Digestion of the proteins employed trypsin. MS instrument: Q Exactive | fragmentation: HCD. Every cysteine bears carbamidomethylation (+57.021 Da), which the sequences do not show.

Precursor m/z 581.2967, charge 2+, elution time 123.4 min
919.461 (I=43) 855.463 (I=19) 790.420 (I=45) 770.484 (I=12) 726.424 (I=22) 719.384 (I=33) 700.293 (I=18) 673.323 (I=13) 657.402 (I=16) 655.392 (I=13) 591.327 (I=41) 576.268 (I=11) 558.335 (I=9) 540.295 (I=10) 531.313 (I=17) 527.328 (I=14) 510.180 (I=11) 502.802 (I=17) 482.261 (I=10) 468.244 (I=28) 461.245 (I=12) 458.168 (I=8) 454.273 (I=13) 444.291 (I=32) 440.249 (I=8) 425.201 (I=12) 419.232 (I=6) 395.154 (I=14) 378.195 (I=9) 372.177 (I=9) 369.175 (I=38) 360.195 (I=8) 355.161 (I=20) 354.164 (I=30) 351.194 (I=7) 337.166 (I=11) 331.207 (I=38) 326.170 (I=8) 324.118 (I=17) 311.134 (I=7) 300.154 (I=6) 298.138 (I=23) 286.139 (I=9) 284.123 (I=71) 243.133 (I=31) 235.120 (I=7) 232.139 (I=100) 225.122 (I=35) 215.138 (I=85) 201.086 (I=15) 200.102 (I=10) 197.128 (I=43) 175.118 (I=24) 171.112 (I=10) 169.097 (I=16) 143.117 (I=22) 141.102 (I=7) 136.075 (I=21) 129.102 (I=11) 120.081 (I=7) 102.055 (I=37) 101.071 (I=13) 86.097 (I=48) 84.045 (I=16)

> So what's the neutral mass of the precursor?
Subtract 1.00728 from the m/z and multiply the result by 2: 1160.579 Da.

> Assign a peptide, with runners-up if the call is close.
ELEAQM(ox)LVGR - 99%

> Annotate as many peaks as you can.
84.045 = Imm-E-H2O; 86.097 = Imm-L/I; 101.071 = Imm-Q; 102.055 = a1; 175.118 = y1; 200.102 = internal AQ; 201.086 = internal EA; 215.138 = a2; 225.122 = b2-H2O; 232.139 = y2; 243.133 = b2; 331.207 = y3; 354.164 = b3-H2O; 360.195 = y6²⁺; 372.177 = b3; 425.201 = b4-H2O; 444.291 = y4; 527.328 = y5-CH4SO; 591.327 = y5; 700.293 = b6-H2O; 719.384 = y6; 726.424 = y7-CH4SO; 790.420 = y7; 855.463 = y8-CH4SO; 919.461 = y8

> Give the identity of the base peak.
The peak at m/z 232.139 is y2: the last 2 residues (GR), charge 1+.

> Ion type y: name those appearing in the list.
y1, y2, y3, y4, y5, y6, y7 and y8.

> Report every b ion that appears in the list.
b2 and b3.